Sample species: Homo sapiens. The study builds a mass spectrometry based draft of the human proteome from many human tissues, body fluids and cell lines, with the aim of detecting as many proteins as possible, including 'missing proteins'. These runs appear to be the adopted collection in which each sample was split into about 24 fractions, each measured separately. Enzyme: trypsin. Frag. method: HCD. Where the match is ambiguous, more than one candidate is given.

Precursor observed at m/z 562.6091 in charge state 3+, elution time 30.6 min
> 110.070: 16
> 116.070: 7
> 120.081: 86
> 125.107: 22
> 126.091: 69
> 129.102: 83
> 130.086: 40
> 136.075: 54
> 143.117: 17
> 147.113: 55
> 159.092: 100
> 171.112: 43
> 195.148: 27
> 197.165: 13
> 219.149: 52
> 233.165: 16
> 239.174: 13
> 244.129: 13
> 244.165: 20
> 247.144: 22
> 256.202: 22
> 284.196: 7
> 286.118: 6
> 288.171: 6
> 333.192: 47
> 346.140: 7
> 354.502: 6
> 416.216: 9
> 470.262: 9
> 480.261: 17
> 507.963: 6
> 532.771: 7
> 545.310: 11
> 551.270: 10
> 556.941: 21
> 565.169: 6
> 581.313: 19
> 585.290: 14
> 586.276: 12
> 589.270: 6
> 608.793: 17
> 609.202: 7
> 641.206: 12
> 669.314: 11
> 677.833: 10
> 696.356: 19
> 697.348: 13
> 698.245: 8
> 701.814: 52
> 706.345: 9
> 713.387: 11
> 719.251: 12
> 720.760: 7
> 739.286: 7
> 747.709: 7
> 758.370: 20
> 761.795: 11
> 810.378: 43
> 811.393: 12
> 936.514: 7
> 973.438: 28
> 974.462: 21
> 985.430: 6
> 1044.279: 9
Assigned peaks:
imm. F	120.081
y1-H2O	129.102
y1-NH3	130.086
imm. Y	136.075
a1	143.117
y1	147.113
imm. W	159.092
b1	171.112
int. DK	244.129
a2	256.202
b2	284.196
y2	333.192
b4	470.262
y3	480.261
y8++	551.270
p-NH3+++	556.941
y4	581.313
b5	585.290
y9++	608.793
b6-NH3	696.356
y11++	701.814
b6	713.387
y12++	758.370
y6	810.378
y7	973.438
Peptide call: [Acetyl]-KIADDKYNDTFWK (confidence 99%)
Mods: acetylation on the N-terminus | Monoisotopic mass: 1684.8097 Da | Bonds covered: 10 of 12 | Source protein: Endoplasmin (HSP90B1, P14625) | Protein positions: 474-486 | Protein's organism: Homo sapiens | Observed mass: 1684.805 Da | Order not fixed by the main ion series: A3-D4, N8-D9